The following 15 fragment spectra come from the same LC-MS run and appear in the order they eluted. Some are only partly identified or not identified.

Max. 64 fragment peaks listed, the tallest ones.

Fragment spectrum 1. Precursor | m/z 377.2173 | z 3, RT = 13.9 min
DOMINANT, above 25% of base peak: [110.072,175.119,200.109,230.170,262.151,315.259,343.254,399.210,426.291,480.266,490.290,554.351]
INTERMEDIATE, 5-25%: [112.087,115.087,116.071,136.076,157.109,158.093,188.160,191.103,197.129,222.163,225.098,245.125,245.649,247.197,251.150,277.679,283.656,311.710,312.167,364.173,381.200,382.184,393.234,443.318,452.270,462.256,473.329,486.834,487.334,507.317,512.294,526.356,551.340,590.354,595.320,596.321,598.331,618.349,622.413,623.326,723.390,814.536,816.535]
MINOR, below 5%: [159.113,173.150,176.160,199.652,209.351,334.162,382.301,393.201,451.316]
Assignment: [+229.1629]-IM[+15.9949]QIHSR 0.99
Ion assignments:
immonium H	110.072
immonium R-NH3	112.087
y(1)-H2O	157.109
y(1)-NH3	158.093
y(1)	175.119
y(3)-H2O++	191.103
y(3)++	200.109
internal HS	225.098
intact tag	230.170
y(2)-NH3	245.125
internal IH	251.150
y(2)	262.151
y(5)-NH3++	312.167
a(1)	315.259
b(1)	343.254
y(3)-H2O	381.200
y(3)-NH3	382.184
y(3)	399.210
b(2)-CH4SO	426.291
b(2)	490.290
y(4)	512.294
b(3)-CH4SO	554.351
a(3)	590.354
b(3)	618.349
y(5)-NH3	623.326
y(6)-CH4SO	723.390

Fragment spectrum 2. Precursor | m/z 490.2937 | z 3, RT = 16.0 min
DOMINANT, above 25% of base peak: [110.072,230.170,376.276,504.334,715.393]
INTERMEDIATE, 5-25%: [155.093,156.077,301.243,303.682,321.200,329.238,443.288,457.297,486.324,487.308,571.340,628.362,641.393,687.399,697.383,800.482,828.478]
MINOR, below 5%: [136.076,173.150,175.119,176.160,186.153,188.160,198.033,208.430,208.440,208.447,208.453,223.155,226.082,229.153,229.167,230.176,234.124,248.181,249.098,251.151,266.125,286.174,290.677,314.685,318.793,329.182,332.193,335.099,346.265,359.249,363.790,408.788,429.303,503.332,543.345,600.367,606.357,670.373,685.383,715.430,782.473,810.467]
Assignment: [+229.1629]-VQNGSIHQK[+229.1629] 0.60 or [+229.1629]-VQNGSLHQK[+229.1629] 0.40
Mass alone cannot separate the I and L versions.
Ion assignments for the first candidate:
immonium H	110.072
internal IH-CO	223.155
intact tag	230.170
internal IH	251.151
internal HQ	266.125
a(1)	301.243
y(3)++	321.200
b(1)	329.238
y(1)-NH3	359.249
y(1)	376.276
a(2)	429.303
b(2)	457.297
y(2)-H2O	486.324
y(2)-NH3	487.308
y(2)	504.334
a(3)	543.345
b(3)	571.340
a(4)	600.367
b(4)	628.362
y(3)	641.393
a(5)	687.399
b(5)-H2O	697.383
b(5)	715.393
a(6)	800.482
b(6)-H2O	810.467
b(6)	828.478

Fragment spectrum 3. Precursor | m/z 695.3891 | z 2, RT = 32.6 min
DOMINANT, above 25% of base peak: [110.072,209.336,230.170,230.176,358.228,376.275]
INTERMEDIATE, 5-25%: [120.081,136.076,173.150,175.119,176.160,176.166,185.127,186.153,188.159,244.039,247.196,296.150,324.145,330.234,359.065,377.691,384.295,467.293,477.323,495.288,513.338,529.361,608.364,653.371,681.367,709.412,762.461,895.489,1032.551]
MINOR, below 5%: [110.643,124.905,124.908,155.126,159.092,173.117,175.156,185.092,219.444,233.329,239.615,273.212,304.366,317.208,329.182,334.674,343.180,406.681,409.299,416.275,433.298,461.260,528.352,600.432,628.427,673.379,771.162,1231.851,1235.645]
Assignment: [+229.1629]-QHWTMTK[+229.1629] 0.99
Ion assignments:
immonium H	110.072
immonium W	159.092
intact tag	230.170
a(1)	330.234
b(1)	358.228
y(1)	376.275
a(2)	467.293
y(2)	477.323
b(2)	495.288
y(3)	608.364
a(3)	653.371
b(3)	681.367
y(4)	709.412
y(5)	895.489
y(6)	1032.551

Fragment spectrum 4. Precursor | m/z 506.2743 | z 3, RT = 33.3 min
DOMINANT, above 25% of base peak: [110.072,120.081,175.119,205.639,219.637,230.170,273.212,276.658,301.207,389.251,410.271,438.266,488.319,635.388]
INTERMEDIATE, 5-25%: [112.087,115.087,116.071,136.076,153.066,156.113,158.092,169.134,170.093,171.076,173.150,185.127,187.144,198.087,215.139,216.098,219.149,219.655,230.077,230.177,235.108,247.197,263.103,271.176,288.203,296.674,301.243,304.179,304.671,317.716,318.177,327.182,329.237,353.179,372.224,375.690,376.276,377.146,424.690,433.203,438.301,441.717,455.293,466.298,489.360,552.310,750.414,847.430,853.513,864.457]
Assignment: [+229.1629]-AHNTNDFVTLR 0.99
Ion assignments:
immonium H	110.072
immonium R-NH3	112.087
immonium F	120.081
y(1)-NH3	158.092
y(1)	175.119
internal TL-CO	187.144
internal NT-H2O	198.087
internal TL	215.139
internal NT	216.098
b(2)++	219.637
internal ND	230.077
intact tag	230.170
internal DF-CO	235.108
internal DF	263.103
y(2)-NH3	271.176
a(1)	273.212
b(3)++	276.658
y(2)	288.203
b(1)	301.207
b(4)-H2O++	318.177
b(4)++	327.182
y(3)-NH3	372.224
b(5)-NH3++	375.690
internal NDF	377.146
y(3)	389.251
a(2)	410.271
b(6)-NH3++	433.203
b(2)	438.266
b(6)++	441.717
y(4)	488.319
b(3)	552.310
y(5)	635.388
y(6)	750.414
y(7)-NH3	847.430
y(7)	864.457

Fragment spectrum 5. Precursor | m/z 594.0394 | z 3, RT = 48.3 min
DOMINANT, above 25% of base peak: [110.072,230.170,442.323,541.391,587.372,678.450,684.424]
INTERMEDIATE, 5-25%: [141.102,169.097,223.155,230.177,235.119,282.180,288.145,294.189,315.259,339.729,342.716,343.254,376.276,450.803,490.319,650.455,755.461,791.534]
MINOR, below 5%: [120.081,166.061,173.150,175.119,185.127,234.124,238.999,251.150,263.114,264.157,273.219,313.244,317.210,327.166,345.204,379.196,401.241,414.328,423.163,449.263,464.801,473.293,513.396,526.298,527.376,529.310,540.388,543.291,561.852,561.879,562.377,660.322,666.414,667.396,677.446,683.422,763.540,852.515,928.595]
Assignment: [+229.1629]-IVVHLHPAPPNK[+229.1629] 0.99
Ion assignments:
immonium H	110.072
internal PA-CO	141.102
internal PA	169.097
internal HL-CO	223.155
intact tag	230.170
internal HP	235.119
internal HL	251.150
y(3)++	294.189
a(1)	315.259
b(4)++	339.729
y(4)++	342.716
b(1)	343.254
y(1)	376.276
a(2)	414.328
b(2)	442.323
b(6)++	464.801
y(2)-NH3	473.293
y(2)	490.319
a(3)	513.396
b(3)	541.391
y(3)	587.372
a(4)	650.455
y(4)-H2O	666.414
y(4)-NH3	667.396
b(4)	678.450
y(4)	684.424
y(5)	755.461
a(5)	763.540
b(5)	791.534
y(6)	852.515
b(6)	928.595

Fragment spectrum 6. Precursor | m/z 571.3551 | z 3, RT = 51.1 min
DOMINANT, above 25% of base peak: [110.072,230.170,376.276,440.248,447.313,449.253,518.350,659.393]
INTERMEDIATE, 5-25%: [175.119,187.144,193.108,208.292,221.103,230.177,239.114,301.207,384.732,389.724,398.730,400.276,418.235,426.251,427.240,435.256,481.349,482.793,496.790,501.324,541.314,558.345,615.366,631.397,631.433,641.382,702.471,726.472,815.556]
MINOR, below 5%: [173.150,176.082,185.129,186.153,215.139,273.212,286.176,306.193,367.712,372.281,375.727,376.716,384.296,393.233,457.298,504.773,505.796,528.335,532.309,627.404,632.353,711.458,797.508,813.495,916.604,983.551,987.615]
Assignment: [+229.1629]-AVTGTHTLALAAK[+229.1629] 0.99
Ion assignments:
immonium H	110.072
internal LA	185.129
internal TL-CO	187.144
internal TL	215.139
internal TH-H2O	221.103
intact tag	230.170
internal TH	239.114
a(1)	273.212
internal TLA	286.176
b(1)	301.207
a(2)	372.281
y(1)	376.276
b(6)-H2O++	389.724
b(6)++	398.730
b(2)	400.276
b(7)-H2O++	440.248
y(2)	447.313
b(7)++	449.253
b(8)-H2O++	496.790
b(3)	501.324
b(8)++	505.796
y(3)	518.350
b(9)-H2O++	532.309
b(9)++	541.314
b(4)	558.345
a(5)	631.397
y(4)	631.433
b(5)-H2O	641.382
b(5)	659.393
y(5)	702.471
y(6)	815.556
y(7)	916.604
Another precursor seems to contribute: [+229.1629]-VQAVVAVAR (2+), giving y(1) 175.119, b(2) 457.298, b(3) 528.335, b(4) 627.404, b(5) 726.472, b(6) 797.508, y(8) 813.495

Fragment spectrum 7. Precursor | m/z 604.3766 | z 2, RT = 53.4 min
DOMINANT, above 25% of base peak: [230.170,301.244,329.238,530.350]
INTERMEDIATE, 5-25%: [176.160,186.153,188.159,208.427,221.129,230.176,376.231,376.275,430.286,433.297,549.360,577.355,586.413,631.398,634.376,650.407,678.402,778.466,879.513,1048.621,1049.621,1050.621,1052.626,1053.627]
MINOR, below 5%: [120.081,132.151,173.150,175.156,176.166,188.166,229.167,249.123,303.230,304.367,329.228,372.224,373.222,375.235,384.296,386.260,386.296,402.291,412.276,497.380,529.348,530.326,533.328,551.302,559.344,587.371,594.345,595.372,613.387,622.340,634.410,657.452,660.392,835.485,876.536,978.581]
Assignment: [+229.1629]-VTFTPGK[+229.1629] 0.99
Ion assignments:
immonium F	120.081
internal TF-CO	221.129
intact tag	230.170
internal TF	249.123
a(1)	301.244
b(1)	329.238
y(1)	376.275
a(2)	402.291
b(2)-H2O	412.276
b(2)	430.286
y(2)	433.297
y(3)	530.350
a(3)	549.360
b(3)-H2O	559.344
b(3)	577.355
parent-H2O++	595.372
y(4)-H2O	613.387
y(4)	631.398
a(4)	650.407
b(4)-H2O	660.392
b(4)	678.402
y(5)	778.466
y(6)	879.513

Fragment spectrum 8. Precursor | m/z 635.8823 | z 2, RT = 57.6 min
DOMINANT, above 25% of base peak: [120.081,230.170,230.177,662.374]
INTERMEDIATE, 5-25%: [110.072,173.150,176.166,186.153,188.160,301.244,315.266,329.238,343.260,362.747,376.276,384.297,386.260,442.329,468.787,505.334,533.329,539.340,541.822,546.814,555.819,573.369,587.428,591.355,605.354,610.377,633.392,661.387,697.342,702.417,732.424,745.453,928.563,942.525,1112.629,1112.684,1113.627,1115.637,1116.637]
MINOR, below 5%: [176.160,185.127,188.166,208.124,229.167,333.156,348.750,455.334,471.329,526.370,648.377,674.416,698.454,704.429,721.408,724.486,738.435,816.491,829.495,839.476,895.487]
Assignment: [+229.1629]-VGFQAYK[+229.1629] 0.99
Ion assignments:
immonium F	120.081
intact tag	230.170
a(1)	301.244
b(1)	329.238
internal GFQ	333.156
y(1)	376.276
b(2)	386.260
a(3)	505.334
b(3)	533.329
y(2)	539.340
y(3)	610.377
a(4)	633.392
b(4)	661.387
a(5)	704.429
y(4)-NH3	721.408
b(5)	732.424
y(4)	738.435
b(6)	895.487
y(6)	942.525

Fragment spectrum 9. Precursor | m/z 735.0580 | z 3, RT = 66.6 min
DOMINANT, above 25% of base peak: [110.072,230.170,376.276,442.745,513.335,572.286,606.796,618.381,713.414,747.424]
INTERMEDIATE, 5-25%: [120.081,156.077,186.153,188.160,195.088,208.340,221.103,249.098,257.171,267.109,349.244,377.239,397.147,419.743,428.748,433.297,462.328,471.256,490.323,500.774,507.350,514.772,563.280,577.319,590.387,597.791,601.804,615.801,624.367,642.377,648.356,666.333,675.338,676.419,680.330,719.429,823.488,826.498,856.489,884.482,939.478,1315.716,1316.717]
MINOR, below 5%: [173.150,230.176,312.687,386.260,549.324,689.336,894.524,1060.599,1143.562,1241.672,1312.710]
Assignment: [+229.1629]-FLQEHGSDSFLAEHK[+229.1629] 0.99
Ion assignments:
immonium H	110.072
immonium F	120.081
internal HG	195.088
intact tag	230.170
internal EH-H2O	249.098
y(2)++	257.171
internal EH	267.109
y(3)-H2O++	312.687
a(1)	349.244
y(1)	376.276
b(1)	377.239
internal HGSD	397.147
b(5)++	442.745
a(2)	462.328
b(6)++	471.256
b(2)	490.323
y(2)	513.335
b(7)++	514.772
b(8)-H2O++	563.280
b(8)++	572.286
a(3)	590.387
b(9)-H2O++	606.796
b(9)++	615.801
b(3)	618.381
y(3)-H2O	624.367
y(3)	642.377
b(10)-H2O++	680.330
b(10)++	689.336
y(4)	713.414
a(4)	719.429
b(4)	747.424
y(5)	826.498
a(5)	856.489
b(5)	884.482
y(7)	1060.599
b(8)	1143.562

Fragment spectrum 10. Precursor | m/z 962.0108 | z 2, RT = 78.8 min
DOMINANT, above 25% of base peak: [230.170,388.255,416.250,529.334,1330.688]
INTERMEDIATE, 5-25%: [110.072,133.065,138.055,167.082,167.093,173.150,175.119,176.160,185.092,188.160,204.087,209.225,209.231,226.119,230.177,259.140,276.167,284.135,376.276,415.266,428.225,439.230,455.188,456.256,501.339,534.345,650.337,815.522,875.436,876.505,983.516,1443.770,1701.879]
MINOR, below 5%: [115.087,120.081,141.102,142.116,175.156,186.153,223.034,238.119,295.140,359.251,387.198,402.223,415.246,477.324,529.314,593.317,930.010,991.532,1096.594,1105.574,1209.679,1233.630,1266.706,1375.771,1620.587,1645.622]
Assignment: [+229.1629]-WLPQNDLLGHPM[+15.9949]TR 0.99
Ion assignments:
immonium H	110.072
y(1)	175.119
intact tag	230.170
y(2)-NH3	259.140
y(2)	276.167
a(1)	388.255
b(1)	416.250
internal PQND	455.188
y(4)-CH4SO	456.256
a(2)	501.339
b(2)	529.334
y(5)-CH4SO	593.317
y(6)-CH4SO	650.337
y(8)-CH4SO	876.505
parent-CH4SO++	930.010
b(6)	983.516
y(9)-CH4SO	991.532
b(7)	1096.594
y(10)-CH4SO	1105.574
b(8)	1209.679
y(11)-CH4SO	1233.630
b(9)	1266.706
y(12)-CH4SO	1330.688
y(13)-CH4SO	1443.770

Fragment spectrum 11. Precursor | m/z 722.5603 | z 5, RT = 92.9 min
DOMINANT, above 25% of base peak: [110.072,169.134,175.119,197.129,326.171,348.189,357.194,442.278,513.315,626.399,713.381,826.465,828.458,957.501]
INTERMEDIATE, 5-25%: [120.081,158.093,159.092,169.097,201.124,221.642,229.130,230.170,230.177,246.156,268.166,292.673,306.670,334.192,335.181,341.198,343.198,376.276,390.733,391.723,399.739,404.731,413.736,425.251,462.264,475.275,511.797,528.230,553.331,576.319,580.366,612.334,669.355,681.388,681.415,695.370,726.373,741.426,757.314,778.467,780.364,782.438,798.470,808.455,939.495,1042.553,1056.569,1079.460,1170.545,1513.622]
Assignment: [+229.1629]-SGTHTLPVEQGDMQGHFSMSVPVESDIAPVAR 0.99
Ion assignments:
immonium H	110.072
immonium F	120.081
y(1)-NH3	158.093
internal AP	169.097
internal PV-CO	169.134
y(1)	175.119
internal PV	197.129
y(4)++	221.642
y(2)-NH3	229.130
intact tag	230.170
y(2)	246.156
internal APV	268.166
b(4)++	306.670
internal PVE	326.171
b(5)-H2O++	348.189
b(5)++	357.194
b(6)-H2O++	404.731
b(6)++	413.736
y(4)-NH3	425.251
y(4)	442.278
b(7)++	462.264
b(3)	475.275
b(8)++	511.797
y(5)	513.315
internal PVESD	528.230
b(9)++	576.319
b(4)	612.334
y(6)	626.399
b(5)-H2O	695.370
b(5)	713.381
b(12)++	726.373
y(7)	741.426
a(6)	798.470
b(6)-H2O	808.455
b(6)	826.465
y(8)	828.458
y(9)-H2O	939.495
y(9)	957.501
y(10)	1056.569
b(20)-NH3++	1170.545

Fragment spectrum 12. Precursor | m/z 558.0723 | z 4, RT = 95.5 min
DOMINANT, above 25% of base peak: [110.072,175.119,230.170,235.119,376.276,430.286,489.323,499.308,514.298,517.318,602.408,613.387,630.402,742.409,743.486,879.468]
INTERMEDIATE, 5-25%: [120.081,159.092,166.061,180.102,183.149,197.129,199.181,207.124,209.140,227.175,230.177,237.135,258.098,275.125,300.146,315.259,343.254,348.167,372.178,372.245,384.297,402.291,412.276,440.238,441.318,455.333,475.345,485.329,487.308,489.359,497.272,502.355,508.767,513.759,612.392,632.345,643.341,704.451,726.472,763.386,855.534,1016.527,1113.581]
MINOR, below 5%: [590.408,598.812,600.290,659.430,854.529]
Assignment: [+229.1629]-LSSLIILM[+15.9949]PHHVEPLER 0.99
Ion assignments:
immonium H	110.072
y(1)	175.119
internal LI-CO	199.181
internal PH-CO	207.124
internal HV-CO	209.140
internal LI	227.175
intact tag	230.170
internal PH	235.119
internal HV	237.135
internal HH	275.125
a(1)	315.259
b(1)	343.254
internal PHH	372.178
a(2)	402.291
b(2)-H2O	412.276
b(2)	430.286
y(7)++	440.238
a(3)	489.323
y(4)-NH3	497.272
b(3)-H2O	499.308
y(8)++	508.767
y(4)	514.298
b(3)	517.318
internal PHHVE	600.290
a(4)	602.408
b(4)-H2O	612.392
b(4)	630.402
y(5)	643.341
y(6)	742.409
b(5)	743.486
y(7)	879.468
y(8)	1016.527
y(9)	1113.581

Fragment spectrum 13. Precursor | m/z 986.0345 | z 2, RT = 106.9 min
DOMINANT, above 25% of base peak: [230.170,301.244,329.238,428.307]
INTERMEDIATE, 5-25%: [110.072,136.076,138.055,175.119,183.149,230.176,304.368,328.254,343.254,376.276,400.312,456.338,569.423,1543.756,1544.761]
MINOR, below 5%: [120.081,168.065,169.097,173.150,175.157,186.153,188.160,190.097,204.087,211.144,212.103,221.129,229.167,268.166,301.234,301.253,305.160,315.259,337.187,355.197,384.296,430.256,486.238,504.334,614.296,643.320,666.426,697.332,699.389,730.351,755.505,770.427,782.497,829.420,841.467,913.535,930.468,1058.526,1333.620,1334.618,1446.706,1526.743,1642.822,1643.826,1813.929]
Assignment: [+229.1629]-VVPLGSMQTVSGYTFR 0.99
Ion assignments:
immonium F	120.081
immonium Y	136.076
y(1)	175.119
internal PL-CO	183.149
internal PL	211.144
intact tag	230.170
internal PLG	268.166
a(1)	301.244
y(2)-NH3	305.160
b(1)	329.238
internal PLGS	355.197
a(2)	400.312
b(2)	428.307
internal PLGSM	486.238
internal PLGSMQ	614.296
y(5)	643.320
y(6)	730.351
b(6)	782.497
y(7)	829.420
b(7)	913.535
y(8)	930.468
y(9)	1058.526
y(12)	1333.620
y(12) iso1	1334.618
y(13)	1446.706
y(14)-NH3	1526.743
y(14)	1543.756
y(14) iso1	1544.761
y(15)	1642.822
y(15) iso1	1643.826

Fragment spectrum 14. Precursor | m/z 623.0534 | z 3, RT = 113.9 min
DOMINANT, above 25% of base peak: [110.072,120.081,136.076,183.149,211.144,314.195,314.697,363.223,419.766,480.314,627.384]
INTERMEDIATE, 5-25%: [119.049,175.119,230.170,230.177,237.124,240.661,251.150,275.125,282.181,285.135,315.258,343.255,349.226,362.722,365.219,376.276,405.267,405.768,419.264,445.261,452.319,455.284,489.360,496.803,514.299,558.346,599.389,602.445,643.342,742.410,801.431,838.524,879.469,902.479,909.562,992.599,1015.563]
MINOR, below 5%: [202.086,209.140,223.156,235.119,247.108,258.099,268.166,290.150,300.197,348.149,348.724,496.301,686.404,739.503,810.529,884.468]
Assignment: [+229.1629]-SQLQDTLIHLIK[+229.1629] 0.90
Ion assignments:
immonium H	110.072
intact tag	230.170
y(1)	376.276
b(2)	445.261
y(2)	489.360
b(3)	558.346
y(3)	602.445
b(4)	686.404
y(4)	739.503
b(5)	801.431
b(6)-H2O	884.468
b(6)	902.479
b(7)	1015.563

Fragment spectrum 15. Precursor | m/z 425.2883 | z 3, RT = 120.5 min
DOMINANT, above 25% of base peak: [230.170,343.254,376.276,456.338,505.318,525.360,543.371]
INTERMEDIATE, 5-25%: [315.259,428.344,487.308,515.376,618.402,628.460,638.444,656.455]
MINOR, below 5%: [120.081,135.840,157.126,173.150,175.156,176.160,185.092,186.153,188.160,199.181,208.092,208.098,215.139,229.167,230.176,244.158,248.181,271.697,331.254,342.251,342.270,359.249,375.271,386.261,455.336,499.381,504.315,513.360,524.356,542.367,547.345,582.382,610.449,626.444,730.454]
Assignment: [+229.1629]-LISLIEK[+229.1629] 0.60 or [+229.1629]-LLSLLEK[+229.1629] 0.35
Mass alone cannot separate the I and L versions.
Ion assignments for the first candidate:
intact tag	230.170
y(2)-H2O++	244.158
a(1)	315.259
b(1)	343.254
y(1)-NH3	359.249
y(1)	376.276
a(2)	428.344
b(2)	456.338
y(2)-H2O	487.308
y(2)	505.318
a(3)	515.376
b(3)-H2O	525.360
b(3)	543.371
y(3)	618.402
a(4)	628.460
b(4)-H2O	638.444
b(4)	656.455

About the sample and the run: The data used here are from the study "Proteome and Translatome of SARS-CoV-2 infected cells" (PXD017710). The biological source of the sample is Homo sapiens. Methanol/chloroform precipitation, urea lysis, LysC/trypsin digestion, C18 SepPak desalting, TMT labelling, pooling, high-pH reversed-phase fractionation (8 fractions); Q Exactive HF. Sample details: run type: fraction series; material: cells; fraction: 7. The protease here was trypsin. MS/MS on Q Exactive HF, fragmentation by HCD.